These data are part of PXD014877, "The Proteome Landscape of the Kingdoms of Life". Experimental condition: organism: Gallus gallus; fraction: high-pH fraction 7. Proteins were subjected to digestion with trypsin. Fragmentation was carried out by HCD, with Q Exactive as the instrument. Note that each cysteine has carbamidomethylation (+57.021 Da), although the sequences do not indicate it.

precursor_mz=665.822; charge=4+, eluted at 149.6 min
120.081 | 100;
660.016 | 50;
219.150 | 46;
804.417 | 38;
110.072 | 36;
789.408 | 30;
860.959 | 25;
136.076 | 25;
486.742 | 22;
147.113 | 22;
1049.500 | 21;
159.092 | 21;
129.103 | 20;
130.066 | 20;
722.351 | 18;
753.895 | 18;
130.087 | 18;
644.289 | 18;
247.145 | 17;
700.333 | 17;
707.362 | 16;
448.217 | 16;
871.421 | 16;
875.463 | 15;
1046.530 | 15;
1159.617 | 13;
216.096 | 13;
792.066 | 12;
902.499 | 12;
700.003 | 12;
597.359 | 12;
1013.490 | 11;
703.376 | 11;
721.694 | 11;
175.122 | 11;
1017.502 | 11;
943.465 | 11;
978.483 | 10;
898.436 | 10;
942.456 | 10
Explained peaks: 120.081 imm F; 219.150 a2; 110.072 imm H; 136.076 imm Y; 147.113 y1; 1049.500 y18^2; 129.103 y1-18; 130.087 y1-17; 247.145 b2; 700.333 y18^3 M+1; 1046.530 y9; 1159.617 y10; 216.096 int(NT); 700.003 y18^3; 1017.502 y18-64^2; 943.465 y16^2
Interpretation: VFNTTPDDLDM(ox)HVIYDVSHNIAK
Reliability: high
Runners-up: -
PTMs: oxidation on M11 | Calculated monoisotopic mass: 2659.2588 Da | Intensity explained: 48% | Protein's organism: Gallus gallus | Precursor neutral mass: 2659.259 Da | Stretches of unproven order: V1-F2, N3-T5, P6-D7, D8-V13, Y15-A22